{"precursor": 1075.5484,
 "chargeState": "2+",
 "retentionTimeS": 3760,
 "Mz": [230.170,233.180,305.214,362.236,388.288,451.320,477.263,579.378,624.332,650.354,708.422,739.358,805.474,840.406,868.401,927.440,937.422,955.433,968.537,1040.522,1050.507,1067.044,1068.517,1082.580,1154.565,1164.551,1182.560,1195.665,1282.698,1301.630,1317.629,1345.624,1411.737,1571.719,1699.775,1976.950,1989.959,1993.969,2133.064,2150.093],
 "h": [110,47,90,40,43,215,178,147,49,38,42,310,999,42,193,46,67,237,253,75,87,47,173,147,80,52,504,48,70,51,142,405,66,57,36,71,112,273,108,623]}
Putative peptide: (+304.21)-GDFDESLNYPEQK(+304.21), probability 99%
PTMs: a TMTpro tag on the N-terminus and a TMTpro tag on K13; Chemical formula: C83[13C]14H146N18[15N]4O32; Monoisotopic mass: 2149.0825 Da; Precursor mass error: -0.1 ppm; Taxon: Rattus norvegicus; Neutral mass: 2149.082 Da
Identified fragments: 805.474 y4 | 2150.093 precursor | 1182.560 b8 | 1345.624 b9 | 739.358 b4 | 968.537 y5 | 955.433 b6 | 451.320 y1 | 868.401 b5 | 477.263 b2 | 1068.517 b7 | 579.378 y2 | 1082.580 y6 | 1317.629 a9 | 305.214 tag ion | 1050.507 b7-H2O | 1154.565 a8 | 1040.522 a7 | 1282.698 y8 | 937.422 b6-H2O | 1411.737 y9 | 1571.719 b11 | 1164.551 b8-H2O | 624.332 b3 | 1195.665 y7 | 1067.044 precursor-NH3++ | 927.440 a6 | 708.422 y3 | 840.406 a5 | 362.236 b1 | 1699.775 b12

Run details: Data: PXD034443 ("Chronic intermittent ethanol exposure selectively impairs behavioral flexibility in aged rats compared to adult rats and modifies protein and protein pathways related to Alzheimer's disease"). Derived from Rattus norvegicus. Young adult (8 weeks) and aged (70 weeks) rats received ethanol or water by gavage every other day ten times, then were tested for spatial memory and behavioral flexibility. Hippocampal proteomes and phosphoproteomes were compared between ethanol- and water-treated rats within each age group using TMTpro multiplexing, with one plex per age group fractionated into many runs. Sample details: material: hippocampus; time: young adult (8 weeks old at start); tmt mix: ethanol gavage and water gavage rats; fraction: 14. Protease used: trypsin. For these measurements the instrument was Q Exactive HF.